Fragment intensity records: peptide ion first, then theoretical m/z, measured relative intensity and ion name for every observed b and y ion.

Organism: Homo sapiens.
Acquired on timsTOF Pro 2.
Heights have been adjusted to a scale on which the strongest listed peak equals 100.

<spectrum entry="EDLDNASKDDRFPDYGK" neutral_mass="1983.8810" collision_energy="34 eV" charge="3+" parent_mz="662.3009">
<mz>245.08 367.20 441.73 482.22 499.24 556.75 579.28 587.23 620.80 658.27 664.32 699.84 726.35 756.86 809.85 814.37 870.91 882.45 919.90 928.43 988.42 1112.50 1327.63 1398.66</mz>
<relInt>44 41 58 33 89 78 48 44 35 35 58 50 50 35 48 29 100 13 56 27 43 14 15 33</relInt>
<ion>"b2" "y3" "y7 2+" "y4" "y8 2+" "y9 2+" "y5" "b5" "y10 2+" "b6" "y11 2+" "y12 2+" "y6" "y13 2+" "b14 2+" "y14 2+" "y15 2+" "y7" "b16 2+" "y16 2+" "b9" "y9" "y11" "y12"</ion>
</spectrum>

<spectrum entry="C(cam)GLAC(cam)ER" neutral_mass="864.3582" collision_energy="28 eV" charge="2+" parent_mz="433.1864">
<mz>304.16 331.14 402.18 464.19 535.23 648.31 705.33</mz>
<relInt>30 28 39 100 83 21 64</relInt>
<ion>"y2" "b3" "b4" "y3" "y4" "y5" "y6"</ion>
</spectrum>

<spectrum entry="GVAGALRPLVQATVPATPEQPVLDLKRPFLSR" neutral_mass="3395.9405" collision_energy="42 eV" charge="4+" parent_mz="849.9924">
<mz>313.19 467.80 469.28 531.82 567.34 617.87 625.38 720.94 775.46 784.97 835.51 850.50 898.01 903.55 934.58 948.54 984.06 1016.64 1032.58 1062.64 1082.12 1131.66 1133.65 1133.68 1234.73 1333.80 1602.93</mz>
<relInt>29 30 33 36 50 27 18 22 26 33 12 23 20 15 18 15 27 14 100 12 18 3 27 29 10 3 23</relInt>
<ion>"b7 2+" "b10 2+" "b6" "b11 2+" "b12 2+" "b13 2+" "b7" "y12 2+" "y6" "y13 2+" "b9" "b18 2+" "y15 2+" "y7" "b10" "y16 2+" "y17 2+" "y8" "y18 2+" "b11" "y19 2+" "y9" "b23 2+" "b12" "b13" "b14" "b17"</ion>
</spectrum>

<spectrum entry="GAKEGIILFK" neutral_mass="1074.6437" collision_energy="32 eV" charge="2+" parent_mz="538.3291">
<mz>257.16 294.18 386.20 407.27 520.35 556.31 633.43 669.39 690.45 782.48 819.50 929.55 947.59 1018.63</mz>
<relInt>21 100 38 32 32 41 31 42 53 49 52 16 21 25</relInt>
<ion>"b3" "y2" "b4" "y3" "y4" "b6" "y5" "b7" "y6" "b8" "y7" "b9" "y8" "y9"</ion>
</spectrum>

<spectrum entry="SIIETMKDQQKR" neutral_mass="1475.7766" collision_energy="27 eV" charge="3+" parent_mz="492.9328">
<mz>401.73 443.25 467.25 517.77 559.33 582.30 638.84 674.36 802.45 803.43 933.49 1034.54</mz>
<relInt>37 34 43 73 16 69 100 38 40 27 28 54</relInt>
<ion>"y6 2+" "b4" "y7 2+" "y8 2+" "y4" "y9 2+" "y10 2+" "y5" "y6" "b7" "y7" "y8"</ion>
</spectrum>

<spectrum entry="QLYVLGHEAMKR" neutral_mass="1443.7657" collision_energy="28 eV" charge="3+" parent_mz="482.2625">
<mz>242.15 253.15 303.21 386.20 405.21 414.71 434.25 471.25 505.29 520.79 602.32 617.37 634.33 658.86 771.39 828.41 941.50 1040.57 1142.57</mz>
<relInt>15 27 19 41 11 41 15 100 31 27 53 14 71 19 16 23 22 17 10</relInt>
<ion>"b2" "y4 2+" "y2" "y6 2+" "b3" "y7 2+" "y3" "y8 2+" "y4" "y9 2+" "y10 2+" "b5" "y5" "y11 2+" "y6" "y7" "y8" "y9" "b10"</ion>
</spectrum>

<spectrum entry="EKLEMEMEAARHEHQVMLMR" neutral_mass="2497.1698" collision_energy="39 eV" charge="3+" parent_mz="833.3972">
<mz>258.14 371.23 419.24 457.74 500.27 522.26 550.28 590.79 631.31 649.35 659.81 668.84 704.36 728.34 739.88 760.35 777.41 792.86 804.40 861.39 869.92 891.40 914.47 925.42 934.44 999.96 1043.51 1064.48 1091.47 1097.02 1121.02 1162.54 1180.57 1318.61</mz>
<relInt>64 73 42 88 100 53 60 37 52 47 61 80 52 60 64 42 71 46 71 38 70 34 81 9 69 41 21 89 52 47 48 64 70 60</relInt>
<ion>"b2" "b3" "y3" "y7 2+" "b4" "y8 2+" "y4" "y9 2+" "b5" "y5" "b11 2+" "y10 2+" "y11 2+" "b12 2+" "y12 2+" "b6" "y6" "b13 2+" "y13 2+" "b14 2+" "y14 2+" "b7" "y7" "b15 2+" "y15 2+" "y16 2+" "y8" "y17 2+" "b9" "b18 2+" "y18 2+" "b19 2+" "y9" "b11"</ion>
</spectrum>